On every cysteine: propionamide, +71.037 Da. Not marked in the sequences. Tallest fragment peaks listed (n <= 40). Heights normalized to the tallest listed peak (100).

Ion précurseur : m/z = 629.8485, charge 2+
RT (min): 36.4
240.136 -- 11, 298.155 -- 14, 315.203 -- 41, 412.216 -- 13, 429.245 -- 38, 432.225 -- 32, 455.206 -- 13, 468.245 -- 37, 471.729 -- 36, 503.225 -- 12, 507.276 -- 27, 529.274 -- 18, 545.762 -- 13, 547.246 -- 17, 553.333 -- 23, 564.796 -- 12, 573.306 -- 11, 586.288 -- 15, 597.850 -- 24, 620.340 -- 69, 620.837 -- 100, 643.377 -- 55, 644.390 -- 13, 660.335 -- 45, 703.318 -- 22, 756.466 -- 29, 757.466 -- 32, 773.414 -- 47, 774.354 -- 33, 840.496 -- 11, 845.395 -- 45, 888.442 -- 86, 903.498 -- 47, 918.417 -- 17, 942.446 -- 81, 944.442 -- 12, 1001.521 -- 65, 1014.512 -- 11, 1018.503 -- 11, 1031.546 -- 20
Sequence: INQM[+15.9949]LTINPAK - 0.99
Monoisotopic mass: 1257.6751 Da; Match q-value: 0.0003; Precursor neutral mass: 1257.682 Da; Cleavage: one end was not made by the enzyme
Peak assignments:
y3	315.20
y4-NH3	412.22
y4	429.25
b4	503.23
y9-H2O^2	507.28
y10-NH3^2	564.80
y10^2	573.31
p-CH4SO^2	597.85
p-H2O^2	620.84
y6	643.38
y7	756.47
y8	903.50
y9-NH3	1014.51
y9	1031.55

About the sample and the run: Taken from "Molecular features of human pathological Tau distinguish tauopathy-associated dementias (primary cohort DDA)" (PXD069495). This sample is of Homo sapiens origin. Recorded for this sample: material: cerebral cortex; clinical group: Alzheimer disease; extract: sarkosyl-insoluble fraction. For digestion, trypsin was used. The mass spectrometer used for acquisition was timsTOF Pro.